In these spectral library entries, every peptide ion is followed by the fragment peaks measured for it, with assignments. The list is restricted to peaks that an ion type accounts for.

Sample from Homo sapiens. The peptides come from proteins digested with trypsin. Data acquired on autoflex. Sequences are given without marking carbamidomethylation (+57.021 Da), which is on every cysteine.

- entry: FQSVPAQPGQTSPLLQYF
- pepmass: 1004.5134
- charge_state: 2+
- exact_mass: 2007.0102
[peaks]
	242.148,"4" (int(LQ))
	276.132,"17" (b2)
	297.155,"11" (int(PAQ))
	329.149,"21" (y2)
	345.152,"33" (b3-H2O)
	363.168,"28" (b3)
	411.260,"5" (int(SPLL))
	434.238,"11" (a4)
	439.194,"24" (y3-H2O)
	444.223,"71" (b4-H2O)
	452.284,"18" (int(PLLQ))
	457.206,"16" (y3)
	462.231,"31" (b4)
	570.284,"8" (y4)
	579.292,"8" (int(PAQPGQ))
	602.327,"5" (a6)
	615.348,"15" (int(PLLQY))
	630.323,"16" (b6)
	730.391,"6" (a7)
	740.372,"61" (b7-H2O)
	758.380,"100" (b7)
	780.425,"47" (y6)
	867.460,"16" (y7)
	968.523,"5" (y8)
	1040.518,"13" (b10)
	1141.568,"11" (b11)
	1228.594,"18" (b12)
	1233.628,"12" (y11-NH3)
	1250.639,"51" (y11)
	1546.792,"10" (y14)
	1551.821,"6" (b15)
END
Certainty: 99%

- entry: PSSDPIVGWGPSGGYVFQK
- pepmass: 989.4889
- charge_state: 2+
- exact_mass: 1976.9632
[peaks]
	387.147,"34" (b4)
	484.200,"11" (b5)
	521.302,"11" (y4)
	696.353,"100" (b7)
	753.381,"12" (b8)
	853.922,"15" (y16(2+))
	982.495,"19" (y9)
	1039.523,"35" (y10)
	1237.577,"13" (b13)
	1282.611,"14" (y12)
	1381.685,"12" (y13)
END
Certainty: 99%